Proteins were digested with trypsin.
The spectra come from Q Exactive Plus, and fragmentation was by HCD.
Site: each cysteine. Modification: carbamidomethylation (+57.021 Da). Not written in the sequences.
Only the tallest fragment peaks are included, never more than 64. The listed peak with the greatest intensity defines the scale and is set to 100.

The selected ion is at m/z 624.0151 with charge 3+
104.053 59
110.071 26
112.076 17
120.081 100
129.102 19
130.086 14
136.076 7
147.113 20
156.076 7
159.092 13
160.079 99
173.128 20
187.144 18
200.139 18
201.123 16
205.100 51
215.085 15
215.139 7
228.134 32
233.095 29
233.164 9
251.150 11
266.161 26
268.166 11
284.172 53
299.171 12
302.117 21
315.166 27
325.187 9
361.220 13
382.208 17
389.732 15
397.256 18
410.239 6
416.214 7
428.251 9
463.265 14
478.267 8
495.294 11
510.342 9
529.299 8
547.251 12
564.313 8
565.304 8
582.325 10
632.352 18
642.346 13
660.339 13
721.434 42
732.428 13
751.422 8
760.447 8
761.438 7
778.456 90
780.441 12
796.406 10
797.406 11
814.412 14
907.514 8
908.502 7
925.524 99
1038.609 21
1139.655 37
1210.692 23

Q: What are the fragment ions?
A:
147.113 y1 +K
284.172 y2 +H
397.256 y3 +L
510.342 y4 +L
721.434 y6 +PN
361.220 y6^2
778.456 y7 +G
389.732 y7^2
925.524 y8 +F
463.265 y8^2
1038.609 y9 +I
1139.655 y10 +T
1210.692 y11 +A
233.095 b2 +MT
547.251 b5 +SLN
660.339 b6 +L
129.102 y1-H2O
130.086 y1-NH3
266.161 y2-H2O
908.502 y8-NH3
215.085 b2-H2O
302.117 b3-H2O
814.412 b8-H2O
205.100 a2
173.128 int. SL-CO
187.144 int. TI-CO
200.139 int. LN-CO
201.123 int. SL
215.139 int. TI
228.134 int. LN
251.150 int. LH
299.171 int. NLA
315.166 int. SLN
325.187 int. PNL
382.208 int. GPNL
416.214 int. TSLN
428.251 int. SLNL
104.053 imm M
110.071 imm H
120.081 imm F

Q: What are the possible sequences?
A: MTSLNLATIFGPNLLHK - 99%

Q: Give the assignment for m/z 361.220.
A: The ion y6^2 gives the peak at m/z 361.220; it corresponds to the last 6 residues (PNLLHK), charge 2+.

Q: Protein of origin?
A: Rho GTPase-activating protein 6 (ARHGAP6, O43182), residues 549 to 565.